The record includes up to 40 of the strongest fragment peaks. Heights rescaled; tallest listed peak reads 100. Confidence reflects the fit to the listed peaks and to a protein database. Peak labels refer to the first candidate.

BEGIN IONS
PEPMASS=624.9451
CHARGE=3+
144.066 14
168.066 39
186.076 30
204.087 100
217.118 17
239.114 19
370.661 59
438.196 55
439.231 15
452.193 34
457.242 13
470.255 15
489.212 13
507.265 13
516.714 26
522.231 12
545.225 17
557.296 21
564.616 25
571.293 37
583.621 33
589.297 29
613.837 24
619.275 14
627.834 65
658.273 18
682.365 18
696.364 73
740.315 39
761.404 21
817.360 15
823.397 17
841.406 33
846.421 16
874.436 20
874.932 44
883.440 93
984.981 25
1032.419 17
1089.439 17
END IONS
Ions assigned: 1032.419 = y10; 841.406 = b7; 823.397 = b7-H2O; 619.275 = prec-NH3 3+
Best match: NQSHNLFEDPASSAPC(+57.02)V - possible, 45%
Neutral mass: 1871.813 Da

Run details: Peptides analyzed as is, no protease digest. The instrument in this experiment was Q Exactive.